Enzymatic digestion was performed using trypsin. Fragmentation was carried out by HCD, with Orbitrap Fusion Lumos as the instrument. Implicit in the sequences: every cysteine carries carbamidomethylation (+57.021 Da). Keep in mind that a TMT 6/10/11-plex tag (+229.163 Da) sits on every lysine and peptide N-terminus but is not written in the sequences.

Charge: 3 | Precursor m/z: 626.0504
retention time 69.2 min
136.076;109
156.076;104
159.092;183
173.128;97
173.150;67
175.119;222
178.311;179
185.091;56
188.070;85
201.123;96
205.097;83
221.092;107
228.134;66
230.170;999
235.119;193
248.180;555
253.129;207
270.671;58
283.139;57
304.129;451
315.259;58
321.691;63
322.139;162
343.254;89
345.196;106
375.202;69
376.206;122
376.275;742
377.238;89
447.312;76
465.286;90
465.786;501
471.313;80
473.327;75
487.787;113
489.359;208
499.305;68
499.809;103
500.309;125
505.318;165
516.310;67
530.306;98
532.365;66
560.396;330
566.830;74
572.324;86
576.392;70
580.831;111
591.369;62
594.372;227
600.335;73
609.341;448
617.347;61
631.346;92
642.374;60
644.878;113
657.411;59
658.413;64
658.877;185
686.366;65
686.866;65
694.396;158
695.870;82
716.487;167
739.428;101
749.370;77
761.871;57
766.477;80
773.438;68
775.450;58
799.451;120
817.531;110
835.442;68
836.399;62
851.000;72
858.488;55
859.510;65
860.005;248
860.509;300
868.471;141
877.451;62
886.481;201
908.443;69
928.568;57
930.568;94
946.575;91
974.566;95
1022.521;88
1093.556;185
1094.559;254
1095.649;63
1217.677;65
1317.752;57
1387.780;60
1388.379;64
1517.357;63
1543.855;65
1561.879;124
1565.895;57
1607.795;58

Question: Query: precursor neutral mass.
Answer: First m/z − 1.00728, then × 3: 1875.129 Da.

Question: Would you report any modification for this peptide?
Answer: No, none to report.

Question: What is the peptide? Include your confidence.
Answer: DKLDETGVALK
ID confidence: 99%
Not ruled out: n/a

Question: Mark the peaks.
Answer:
228.134: GVA internal
230.170: intact tag
345.196: b1
376.275: y1
465.786: b4++
489.359: y2
530.306: b5++
560.396: y3
580.831: b6++
600.335: b7-H2O++
609.341: b7++
658.877: b8++
694.396: b9++
716.487: y5
766.477: y10++
817.531: y6
928.568: y7-H2O
930.568: b4
946.575: y7
1217.677: b7
1387.780: b9

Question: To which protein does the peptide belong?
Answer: DNA topoisomerase 2-beta (Top2b, Q64511), residues 286 to 296.